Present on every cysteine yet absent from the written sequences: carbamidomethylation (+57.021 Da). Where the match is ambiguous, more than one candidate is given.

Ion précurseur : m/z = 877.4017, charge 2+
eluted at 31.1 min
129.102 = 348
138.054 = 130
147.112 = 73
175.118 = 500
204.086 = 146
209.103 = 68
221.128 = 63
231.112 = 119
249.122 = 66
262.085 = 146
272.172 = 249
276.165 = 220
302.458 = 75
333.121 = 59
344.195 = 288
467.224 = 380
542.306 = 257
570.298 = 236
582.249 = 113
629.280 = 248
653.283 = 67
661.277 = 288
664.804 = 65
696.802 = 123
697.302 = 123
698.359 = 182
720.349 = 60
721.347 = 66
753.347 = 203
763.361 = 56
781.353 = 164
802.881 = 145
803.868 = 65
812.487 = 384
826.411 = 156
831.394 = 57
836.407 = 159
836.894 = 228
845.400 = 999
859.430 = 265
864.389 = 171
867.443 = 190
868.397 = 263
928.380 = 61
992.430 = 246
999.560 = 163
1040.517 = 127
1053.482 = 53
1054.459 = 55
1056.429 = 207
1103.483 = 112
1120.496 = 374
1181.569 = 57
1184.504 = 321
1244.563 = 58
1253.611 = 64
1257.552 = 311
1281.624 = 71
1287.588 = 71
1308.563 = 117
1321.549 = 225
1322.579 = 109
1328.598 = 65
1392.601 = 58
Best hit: FTLAHQQM(ox)QADYER, 0.99
Mods: oxidation on M8
Molecular formula: C75H112N22O25S
Monoisotopic mass: 1752.7890 Da
Precursor mass error: -0.1 ppm
Bonds covered: 12 of 13
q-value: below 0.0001
Stretches of unproven order: Y12-E13
Assigned peaks:
- y1, 175.118
- y3, 467.224
- y4, 582.249
- y5, 653.283
- y6, 781.353
- y7, 928.380
- y8, 1056.429
- y9, 1184.504
- y10, 1321.549
- y10++, 661.277
- y11, 1392.601
- y11++, 696.802
- y12++, 753.347
- y13++, 803.868
- b2, 249.122
- b5, 570.298
- b6, 698.359
- b7, 826.411
- b11, 1287.588
- y9-CH4SO, 1120.496
- y10-CH4SO, 1257.552
- y10-CH4SO++, 629.280
- y11-CH4SO, 1328.598
- y11-CH4SO++, 664.804
- y12-CH4SO++, 721.347
- b2-H2O, 231.112
- b3-H2O, 344.195
- a2, 221.128
- a5, 542.306
- precursor-CH4SO++, 845.400
- precursor-H2O++, 868.397
- y11++ 13C, 697.302

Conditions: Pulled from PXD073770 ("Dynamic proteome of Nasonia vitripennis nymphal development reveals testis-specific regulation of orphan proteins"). The sample was taken from Nasonia vitripennis. The peptides come from proteins digested with trypsin. The mass spectrometer was Q Exactive HF.